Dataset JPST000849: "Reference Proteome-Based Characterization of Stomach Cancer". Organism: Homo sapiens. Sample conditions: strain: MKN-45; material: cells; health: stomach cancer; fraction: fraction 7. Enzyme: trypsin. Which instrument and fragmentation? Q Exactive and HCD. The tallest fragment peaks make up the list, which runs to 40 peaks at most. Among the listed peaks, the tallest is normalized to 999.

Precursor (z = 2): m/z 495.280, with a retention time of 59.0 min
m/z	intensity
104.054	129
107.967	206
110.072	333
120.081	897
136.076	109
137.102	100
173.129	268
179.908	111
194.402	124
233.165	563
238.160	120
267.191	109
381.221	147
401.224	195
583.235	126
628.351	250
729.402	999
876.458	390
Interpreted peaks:
238.160	y2
401.224	y3
628.351	y5
729.402	y6
876.458	y7
233.165	a2
120.081	imm. F
136.076	imm. Y
ID: IFTNLYGR[Label:13C(6)] [high]
Theoretical neutral mass: 988.5437 Da
Cleavages seen: 5 of 7
Species: Homo sapiens
Neutral mass: 988.545 Da
Residues whose order the peaks leave open: N4-L5, G7-R8